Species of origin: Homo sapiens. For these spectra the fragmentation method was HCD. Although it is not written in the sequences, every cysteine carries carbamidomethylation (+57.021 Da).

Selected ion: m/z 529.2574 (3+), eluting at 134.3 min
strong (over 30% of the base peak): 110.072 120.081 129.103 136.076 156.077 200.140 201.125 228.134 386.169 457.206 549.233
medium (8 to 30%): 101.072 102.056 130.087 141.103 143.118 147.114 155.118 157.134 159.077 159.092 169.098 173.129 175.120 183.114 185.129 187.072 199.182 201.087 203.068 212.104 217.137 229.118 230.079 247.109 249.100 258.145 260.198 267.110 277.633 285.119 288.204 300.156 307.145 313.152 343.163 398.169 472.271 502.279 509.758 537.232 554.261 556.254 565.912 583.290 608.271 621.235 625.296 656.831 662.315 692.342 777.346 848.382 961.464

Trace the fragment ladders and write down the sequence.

The precursor has m/z 529.2574 and charge 3+, which gives a neutral mass of 1584.750 Da.

y-ion ladder, read starting at the C-terminus, from H2O plus a proton (19.018):
y1 156.077: +137.059 = H
y2 285.119: +129.042 = E
y3 386.169: +101.050 = T
y4 549.233: +163.064 = Y
y5 662.315: +113.082 = L/I
y6 777.346: +115.031 = D
y7 848.382: +71.036 = A
y8 961.464: +113.082 = L/I
How far from the last y ion to MH+? 624.29 = an unread stretch

Here is the b series, read from the N-terminus and starting from a proton (1.007):
b2 228.134: +227.127 = a mass that would fit A + R, or L/I + N, or Q + V
b3 343.163: +115.029 = D
b4 457.206: +114.043 = N
b5 554.261: +97.055 = P
b6 625.296: +71.035 = A

These steps get as far as {227.127}DNPALADLYTEH, leaving the gaps open. Any L could be I.

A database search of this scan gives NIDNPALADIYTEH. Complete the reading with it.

227.127 = NI (calculated 227.127)
The whole peptide comes to 1584.742 Da, against 1584.750 measured.

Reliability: near certain, 99%
Fragment annotation: imm(E) = 102.06; imm(H) = 110.07; imm(Y) = 136.08; int PA-CO = 141.10; y1 = 156.08; int AL-CO = 157.13; int AD-CO = 159.08; int PA = 169.10; int AL = 185.13; int AD = 187.07; a2 = 200.14; int ID-CO = 201.13; int NP = 212.10; b2 = 228.13; int ID = 229.12; int DN = 230.08; y2-H2O = 267.11; y2 = 285.12; int LAD = 300.16; b3 = 343.16; y3 = 386.17; int DNPA = 398.17; b4 = 457.21; b5-NH3 = 537.23; y4 = 549.23; b5 = 554.26; b6-NH3 = 608.27; b6 = 625.30; y5 = 662.32; y6 = 777.35; y7 = 848.38; y8 = 961.46